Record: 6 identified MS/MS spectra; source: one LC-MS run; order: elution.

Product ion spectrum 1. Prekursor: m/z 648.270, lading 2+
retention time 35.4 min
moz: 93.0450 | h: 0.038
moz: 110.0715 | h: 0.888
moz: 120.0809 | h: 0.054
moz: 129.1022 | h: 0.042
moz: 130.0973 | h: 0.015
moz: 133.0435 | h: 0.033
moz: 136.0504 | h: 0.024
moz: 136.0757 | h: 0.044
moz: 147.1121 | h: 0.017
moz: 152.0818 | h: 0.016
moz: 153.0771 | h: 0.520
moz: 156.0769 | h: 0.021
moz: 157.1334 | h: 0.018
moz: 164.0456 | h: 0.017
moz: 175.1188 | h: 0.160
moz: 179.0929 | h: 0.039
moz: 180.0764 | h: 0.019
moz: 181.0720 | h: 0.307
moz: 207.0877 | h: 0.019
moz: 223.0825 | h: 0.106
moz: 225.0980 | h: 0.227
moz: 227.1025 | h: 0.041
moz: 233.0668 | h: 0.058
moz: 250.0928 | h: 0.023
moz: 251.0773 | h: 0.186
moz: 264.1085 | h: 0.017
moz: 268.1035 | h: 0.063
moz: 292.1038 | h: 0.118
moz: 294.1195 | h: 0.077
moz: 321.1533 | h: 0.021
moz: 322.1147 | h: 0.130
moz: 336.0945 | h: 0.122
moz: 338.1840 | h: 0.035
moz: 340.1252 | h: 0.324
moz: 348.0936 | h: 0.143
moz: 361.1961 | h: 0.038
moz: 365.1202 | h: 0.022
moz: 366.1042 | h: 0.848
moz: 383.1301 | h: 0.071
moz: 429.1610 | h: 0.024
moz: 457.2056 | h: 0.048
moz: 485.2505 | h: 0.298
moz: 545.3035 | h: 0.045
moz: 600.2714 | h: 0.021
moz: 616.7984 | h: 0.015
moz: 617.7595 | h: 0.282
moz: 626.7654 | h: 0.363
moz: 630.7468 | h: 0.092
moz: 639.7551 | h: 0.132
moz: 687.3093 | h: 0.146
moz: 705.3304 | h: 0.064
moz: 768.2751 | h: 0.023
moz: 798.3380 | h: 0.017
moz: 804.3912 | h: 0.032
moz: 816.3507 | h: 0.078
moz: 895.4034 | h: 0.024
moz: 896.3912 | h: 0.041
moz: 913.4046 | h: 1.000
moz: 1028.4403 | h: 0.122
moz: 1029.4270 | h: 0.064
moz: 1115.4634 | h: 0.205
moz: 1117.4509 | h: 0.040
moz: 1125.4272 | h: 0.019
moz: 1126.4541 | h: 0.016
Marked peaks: 110.0715 [immonium H] | 120.0809 [immonium F] | 136.0757 [immonium Y] | 153.0771 [a1] | 175.1188 [y1] | 181.0720 [b1] | 227.1025 [int(PE)] | 250.0928 [b2-H2O] | 268.1035 [b2] | 321.1533 [y2-NH3] | 338.1840 [y2] | 365.1202 [b3-H2O] | 383.1301 [b3] | 429.1610 [int(SDPE)] | 457.2056 [y7^2+] | 485.2505 [y3] | 600.2714 [y4] | 639.7551 [p-NH3^2+] | 687.3093 [y5] | 798.3380 [y6-H2O] | 816.3507 [y6] | 913.4046 [y7] | 1028.4403 [y8] | 1115.4634 [y9]
Leading candidate: (+43.01)-HSDPESDFYR
Probability: 99%

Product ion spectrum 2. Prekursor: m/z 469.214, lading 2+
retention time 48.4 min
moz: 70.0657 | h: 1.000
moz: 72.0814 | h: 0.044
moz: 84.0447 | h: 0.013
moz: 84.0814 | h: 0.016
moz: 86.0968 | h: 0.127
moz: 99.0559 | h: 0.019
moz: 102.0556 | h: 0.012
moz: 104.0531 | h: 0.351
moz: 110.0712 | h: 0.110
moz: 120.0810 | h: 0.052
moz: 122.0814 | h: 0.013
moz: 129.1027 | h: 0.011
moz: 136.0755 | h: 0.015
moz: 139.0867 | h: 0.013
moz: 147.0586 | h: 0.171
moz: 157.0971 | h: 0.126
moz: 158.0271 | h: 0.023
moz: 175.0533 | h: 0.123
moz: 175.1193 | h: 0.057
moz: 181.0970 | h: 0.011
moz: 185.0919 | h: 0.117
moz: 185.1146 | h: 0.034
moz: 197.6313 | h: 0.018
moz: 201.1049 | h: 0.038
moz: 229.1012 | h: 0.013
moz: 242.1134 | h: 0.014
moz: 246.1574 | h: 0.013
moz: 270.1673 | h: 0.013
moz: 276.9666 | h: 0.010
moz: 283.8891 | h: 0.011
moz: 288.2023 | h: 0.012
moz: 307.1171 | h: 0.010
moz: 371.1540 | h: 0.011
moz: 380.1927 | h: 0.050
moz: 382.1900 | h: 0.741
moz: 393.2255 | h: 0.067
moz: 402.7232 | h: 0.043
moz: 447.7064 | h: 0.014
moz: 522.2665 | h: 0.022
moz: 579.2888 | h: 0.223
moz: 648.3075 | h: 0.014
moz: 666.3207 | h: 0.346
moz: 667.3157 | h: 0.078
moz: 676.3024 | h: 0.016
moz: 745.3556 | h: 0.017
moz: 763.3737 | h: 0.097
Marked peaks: 70.0657 [immonium P] | 84.0447 [immonium E-H2O] | 102.0556 [immonium E] | 104.0531 [immonium M] | 120.0810 [immonium F] | 147.0586 [a1] | 157.0971 [int(PS-CO)] | 175.0533 [b1] | 175.1193 [y1] | 185.0919 [int(PS)] | 242.1134 [int(PSG)] | 246.1574 [y2] | 371.1540 [int(PSGE)] | 382.1900 [y7^2+] | 393.2255 [y3] | 522.2665 [y4] | 579.2888 [y5] | 648.3075 [y6-H2O] | 666.3207 [y6] | 745.3556 [y7-H2O] | 763.3737 [y7]
Leading candidate: (+43.01)-MPSGEFAR
Probability: 99%

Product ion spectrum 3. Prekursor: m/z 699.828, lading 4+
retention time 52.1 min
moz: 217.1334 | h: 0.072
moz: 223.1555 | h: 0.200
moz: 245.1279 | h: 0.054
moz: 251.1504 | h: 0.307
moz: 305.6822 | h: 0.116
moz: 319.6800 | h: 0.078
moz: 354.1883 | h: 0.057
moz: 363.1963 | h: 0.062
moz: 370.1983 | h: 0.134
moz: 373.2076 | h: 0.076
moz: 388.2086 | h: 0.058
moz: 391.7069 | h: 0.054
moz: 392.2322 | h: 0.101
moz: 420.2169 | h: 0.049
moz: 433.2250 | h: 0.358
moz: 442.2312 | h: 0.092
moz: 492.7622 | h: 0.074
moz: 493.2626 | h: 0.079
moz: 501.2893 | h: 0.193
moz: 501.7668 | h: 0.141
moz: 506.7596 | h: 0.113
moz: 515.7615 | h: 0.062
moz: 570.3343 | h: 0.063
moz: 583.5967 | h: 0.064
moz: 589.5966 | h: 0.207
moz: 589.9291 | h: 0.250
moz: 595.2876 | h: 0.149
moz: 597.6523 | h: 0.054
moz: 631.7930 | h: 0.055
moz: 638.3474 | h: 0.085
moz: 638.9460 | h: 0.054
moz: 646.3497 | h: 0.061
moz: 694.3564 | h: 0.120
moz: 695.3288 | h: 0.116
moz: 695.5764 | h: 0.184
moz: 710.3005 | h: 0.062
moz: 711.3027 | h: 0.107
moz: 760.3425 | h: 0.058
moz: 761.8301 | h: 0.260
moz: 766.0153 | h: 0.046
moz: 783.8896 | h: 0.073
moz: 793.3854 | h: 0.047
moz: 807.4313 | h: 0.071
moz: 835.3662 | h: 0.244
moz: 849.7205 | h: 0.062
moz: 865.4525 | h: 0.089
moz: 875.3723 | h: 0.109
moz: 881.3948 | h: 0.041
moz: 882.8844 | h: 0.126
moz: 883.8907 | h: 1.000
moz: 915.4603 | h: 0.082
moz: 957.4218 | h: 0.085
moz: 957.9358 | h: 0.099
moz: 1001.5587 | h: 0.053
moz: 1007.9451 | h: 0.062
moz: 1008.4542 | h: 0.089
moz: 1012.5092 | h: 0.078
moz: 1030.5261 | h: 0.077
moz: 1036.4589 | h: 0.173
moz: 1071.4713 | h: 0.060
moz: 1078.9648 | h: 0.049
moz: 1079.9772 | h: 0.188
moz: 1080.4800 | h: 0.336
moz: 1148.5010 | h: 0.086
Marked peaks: 217.1334 [int(FP-CO)] | 223.1555 [a2] | 245.1279 [int(FP)] | 251.1504 [b2] | 319.6800 [b5^2+] | 354.1883 [b6-H2O^2+] | 363.1963 [b6^2+] | 370.1983 [b3-H2O] | 388.2086 [b3] | 391.7069 [b7^2+] | 433.2250 [b8-H2O^2+] | 442.2312 [b8^2+] | 501.2893 [b4] | 506.7596 [b9-H2O^2+] | 515.7615 [b9^2+] | 589.5966 [y14^3+] | 589.9291 [y14^3+ iso1] | 638.3474 [b5] | 695.3288 [p-H2O^4+] | 695.5764 [p-NH3^4+] | 711.3027 [y11^2+] | 761.8301 [y12^2+] | 766.0153 [y19^3+] | 793.3854 [y7-NH3] | 835.3662 [y13^2+] | 865.4525 [b8-H2O] | 875.3723 [y14-NH3^2+] | 883.8907 [y14^2+] | 957.4218 [y15^2+] | 1007.9451 [y16^2+] | 1008.4542 [y16^2+ iso1] | 1012.5092 [b9-H2O] | 1030.5261 [b9] | 1036.4589 [y17^2+] | 1071.4713 [y18-NH3^2+] | 1079.9772 [y18^2+] | 1080.4800 [y18^2+ iso1] | 1148.5010 [y19^2+]
Leading candidate: HLHIHSGTFPFTC(+57.02)QYC(+57.02)SYGATRR
Probability: 99%

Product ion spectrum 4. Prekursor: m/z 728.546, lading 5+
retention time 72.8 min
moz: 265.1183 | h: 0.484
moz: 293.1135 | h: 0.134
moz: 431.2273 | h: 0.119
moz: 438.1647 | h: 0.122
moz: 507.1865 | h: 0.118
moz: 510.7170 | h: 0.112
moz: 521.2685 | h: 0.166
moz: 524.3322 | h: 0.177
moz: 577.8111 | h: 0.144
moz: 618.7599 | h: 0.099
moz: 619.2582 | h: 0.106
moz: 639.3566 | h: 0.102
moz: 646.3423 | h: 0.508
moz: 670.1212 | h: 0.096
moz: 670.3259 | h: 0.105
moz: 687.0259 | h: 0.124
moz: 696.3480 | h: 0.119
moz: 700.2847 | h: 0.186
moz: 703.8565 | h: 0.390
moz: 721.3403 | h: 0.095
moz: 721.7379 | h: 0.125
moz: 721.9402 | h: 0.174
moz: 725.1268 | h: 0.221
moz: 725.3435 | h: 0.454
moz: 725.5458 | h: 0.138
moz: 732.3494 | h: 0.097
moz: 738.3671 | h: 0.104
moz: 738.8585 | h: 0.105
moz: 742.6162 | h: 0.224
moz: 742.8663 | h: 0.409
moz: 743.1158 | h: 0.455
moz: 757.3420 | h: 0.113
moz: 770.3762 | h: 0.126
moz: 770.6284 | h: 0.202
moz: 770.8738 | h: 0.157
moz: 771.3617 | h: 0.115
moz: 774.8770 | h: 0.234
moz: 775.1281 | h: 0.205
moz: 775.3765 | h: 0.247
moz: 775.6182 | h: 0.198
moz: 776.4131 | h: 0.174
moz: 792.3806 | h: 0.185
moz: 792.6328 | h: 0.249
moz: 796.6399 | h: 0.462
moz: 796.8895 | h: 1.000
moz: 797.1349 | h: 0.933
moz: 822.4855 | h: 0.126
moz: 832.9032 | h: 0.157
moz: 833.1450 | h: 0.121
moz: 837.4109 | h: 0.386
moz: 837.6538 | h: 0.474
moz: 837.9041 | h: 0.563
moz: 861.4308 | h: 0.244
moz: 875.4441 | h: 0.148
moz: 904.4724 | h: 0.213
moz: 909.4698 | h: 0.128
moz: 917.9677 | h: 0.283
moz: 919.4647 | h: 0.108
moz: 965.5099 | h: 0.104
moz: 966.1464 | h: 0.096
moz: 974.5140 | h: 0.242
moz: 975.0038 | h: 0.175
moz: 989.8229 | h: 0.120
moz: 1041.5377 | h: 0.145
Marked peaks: 265.1183 [a2] | 293.1135 [b2] | 431.2273 [y10^3+] | 438.1647 [b3-H2O] | 521.2685 [y8^2+] | 524.3322 [y4] | 577.8111 [y9^2+] | 639.3566 [y5] | 646.3423 [y10^2+] | 670.1212 [y28^5+] | 670.3259 [y28^5+ iso1] | 703.8565 [y11^2+] | 725.1268 [p-NH3^5+] | 776.4131 [y6] | 861.4308 [y14^2+] | 904.4724 [y7] | 909.4698 [y15-NH3^2+] | 917.9677 [y15^2+] | 965.5099 [y16-H2O^2+] | 966.1464 [y24^3+] | 974.5140 [y16^2+] | 989.8229 [y25^3+] | 1041.5377 [y8]
Leading candidate: EYYSEADASHC(+57.02)IHQILESVN(+0.98)HIHQHDIVHR
Probability: 90%

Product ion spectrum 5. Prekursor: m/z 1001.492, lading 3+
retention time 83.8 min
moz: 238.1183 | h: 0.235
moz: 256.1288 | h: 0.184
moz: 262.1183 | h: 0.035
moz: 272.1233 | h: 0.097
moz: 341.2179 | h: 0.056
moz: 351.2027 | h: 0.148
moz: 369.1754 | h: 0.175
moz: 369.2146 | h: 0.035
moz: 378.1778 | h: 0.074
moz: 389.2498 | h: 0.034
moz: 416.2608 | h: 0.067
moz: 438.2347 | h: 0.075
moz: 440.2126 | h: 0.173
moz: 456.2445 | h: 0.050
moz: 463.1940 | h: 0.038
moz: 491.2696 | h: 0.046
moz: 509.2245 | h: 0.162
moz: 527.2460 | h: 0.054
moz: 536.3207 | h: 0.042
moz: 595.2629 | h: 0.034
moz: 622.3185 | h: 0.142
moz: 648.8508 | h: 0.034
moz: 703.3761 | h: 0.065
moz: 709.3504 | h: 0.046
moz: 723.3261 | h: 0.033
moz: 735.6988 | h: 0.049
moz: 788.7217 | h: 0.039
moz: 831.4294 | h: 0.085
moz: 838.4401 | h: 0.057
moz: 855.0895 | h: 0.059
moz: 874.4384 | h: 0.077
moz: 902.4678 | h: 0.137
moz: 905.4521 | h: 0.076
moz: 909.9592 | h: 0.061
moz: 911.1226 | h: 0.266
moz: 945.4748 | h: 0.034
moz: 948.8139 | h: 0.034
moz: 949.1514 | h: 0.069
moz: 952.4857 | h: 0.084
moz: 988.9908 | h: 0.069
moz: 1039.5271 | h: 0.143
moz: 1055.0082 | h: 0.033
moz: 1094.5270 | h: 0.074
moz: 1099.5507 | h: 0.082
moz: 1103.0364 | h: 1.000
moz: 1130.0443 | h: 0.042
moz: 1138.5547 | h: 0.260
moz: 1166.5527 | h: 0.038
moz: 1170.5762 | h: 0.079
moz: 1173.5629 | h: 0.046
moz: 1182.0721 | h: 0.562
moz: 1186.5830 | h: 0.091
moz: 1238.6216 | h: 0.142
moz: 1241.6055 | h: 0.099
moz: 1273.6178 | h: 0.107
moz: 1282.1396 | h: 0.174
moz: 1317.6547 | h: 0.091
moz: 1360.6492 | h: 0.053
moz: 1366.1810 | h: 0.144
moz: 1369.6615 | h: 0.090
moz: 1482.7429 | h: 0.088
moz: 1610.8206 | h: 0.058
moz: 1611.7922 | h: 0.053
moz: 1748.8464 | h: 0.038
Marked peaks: 238.1183 [int(PAS-H2O)] | 256.1288 [int(PAS)] | 272.1233 [b2] | 369.1754 [b3] | 369.2146 [int(LPAS)] | 416.2608 [y3] | 440.2126 [b4] | 456.2445 [int(PASLS)] | 527.2460 [b5] | 595.2629 [int(PMSAAH)] | 622.3185 [b6-H2O] | 703.3761 [y6] | 709.3504 [b7-H2O] | 831.4294 [y7] | 874.4384 [y15^2+] | 902.4678 [y8] | 909.9592 [y16^2+] | 911.1226 [y26^3+] | 945.4748 [y17^2+] | 948.8139 [y27^3+] | 949.1514 [y27^3+ iso1] | 988.9908 [y18^2+] | 1039.5271 [y9] | 1094.5270 [y20-NH3^2+] | 1103.0364 [y20^2+] | 1130.0443 [y21-NH3^2+] | 1138.5547 [y21^2+] | 1166.5527 [b12-H2O] | 1170.5762 [y10] | 1173.5629 [y22-NH3^2+] | 1182.0721 [y22^2+] | 1238.6216 [y23^2+] | 1241.6055 [y11] | 1273.6178 [y24-NH3^2+] | 1282.1396 [y24^2+] | 1317.6547 [y25^2+] | 1366.1810 [y26^2+] | 1369.6615 [y12] | 1482.7429 [y13] | 1610.8206 [y14]
Leading candidate: (+43.01)-DLPASLSAPMSAAHQLQAMHAQSAELQR
Probability: 99%

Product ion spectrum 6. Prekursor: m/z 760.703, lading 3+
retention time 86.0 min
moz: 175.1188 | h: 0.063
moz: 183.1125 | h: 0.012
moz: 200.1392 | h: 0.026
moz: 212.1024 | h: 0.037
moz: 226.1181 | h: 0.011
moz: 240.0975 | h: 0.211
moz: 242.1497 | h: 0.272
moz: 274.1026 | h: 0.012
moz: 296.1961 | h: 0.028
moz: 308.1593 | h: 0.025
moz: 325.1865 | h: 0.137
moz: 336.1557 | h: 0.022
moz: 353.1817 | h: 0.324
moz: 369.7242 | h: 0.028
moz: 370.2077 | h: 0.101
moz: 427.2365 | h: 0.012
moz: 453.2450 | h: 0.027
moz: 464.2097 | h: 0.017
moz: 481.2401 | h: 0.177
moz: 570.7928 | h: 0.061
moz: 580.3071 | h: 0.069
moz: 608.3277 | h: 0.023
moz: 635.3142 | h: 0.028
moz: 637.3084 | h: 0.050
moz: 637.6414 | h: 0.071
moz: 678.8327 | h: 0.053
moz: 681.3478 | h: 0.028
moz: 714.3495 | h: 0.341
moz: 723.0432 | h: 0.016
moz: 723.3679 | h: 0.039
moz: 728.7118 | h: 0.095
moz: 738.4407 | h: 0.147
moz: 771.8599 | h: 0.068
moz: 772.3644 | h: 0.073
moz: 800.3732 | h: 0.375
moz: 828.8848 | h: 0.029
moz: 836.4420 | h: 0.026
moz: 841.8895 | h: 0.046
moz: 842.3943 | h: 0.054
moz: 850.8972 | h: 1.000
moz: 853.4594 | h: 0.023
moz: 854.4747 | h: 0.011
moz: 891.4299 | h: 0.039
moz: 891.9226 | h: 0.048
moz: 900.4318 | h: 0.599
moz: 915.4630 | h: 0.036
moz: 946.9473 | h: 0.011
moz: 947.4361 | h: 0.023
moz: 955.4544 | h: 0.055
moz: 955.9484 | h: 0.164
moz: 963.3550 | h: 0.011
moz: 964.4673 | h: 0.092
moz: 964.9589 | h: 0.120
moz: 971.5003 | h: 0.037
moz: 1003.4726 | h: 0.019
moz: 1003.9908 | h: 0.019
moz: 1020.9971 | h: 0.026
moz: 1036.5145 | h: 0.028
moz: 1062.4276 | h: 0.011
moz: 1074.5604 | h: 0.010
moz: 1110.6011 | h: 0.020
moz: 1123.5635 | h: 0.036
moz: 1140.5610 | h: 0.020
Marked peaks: 175.1188 [y1] | 212.1024 [a2] | 240.0975 [b2] | 242.1497 [int(QL)] | 274.1026 [int(TGD)] | 325.1865 [a3] | 336.1557 [b3-NH3] | 353.1817 [b3] | 369.7242 [y5^2+] | 370.2077 [int(QLQ)] | 427.2365 [y6^2+] | 453.2450 [a4] | 464.2097 [b4-NH3] | 481.2401 [b4] | 570.7928 [y9^2+] | 580.3071 [b5] | 608.3277 [y4-NH3] | 635.3142 [y10^2+] | 678.8327 [y11^2+] | 714.3495 [y12^2+] | 738.4407 [y5] | 771.8599 [y13^2+] | 772.3644 [y13^2+ iso1] | 800.3732 [y14^2+] | 836.4420 [y6-NH3] | 841.8895 [y15-H2O^2+] | 842.3943 [y15-H2O^2+ iso1] | 850.8972 [y15^2+] | 853.4594 [y6] | 891.4299 [y16-H2O^2+] | 891.9226 [y16-NH3^2+] | 900.4318 [y16^2+] | 955.4544 [y17-H2O^2+] | 955.9484 [y17-NH3^2+] | 964.4673 [y17^2+] | 1020.9971 [y18^2+] | 1036.5145 [y8-NH3]
Leading candidate: (-17.03)-QQLQVTGDASESAEDIFFRR
Probability: 99%

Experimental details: Sample organism: Homo sapiens. Proteins were proteolysed with trypsin. Fragmentation | HCD.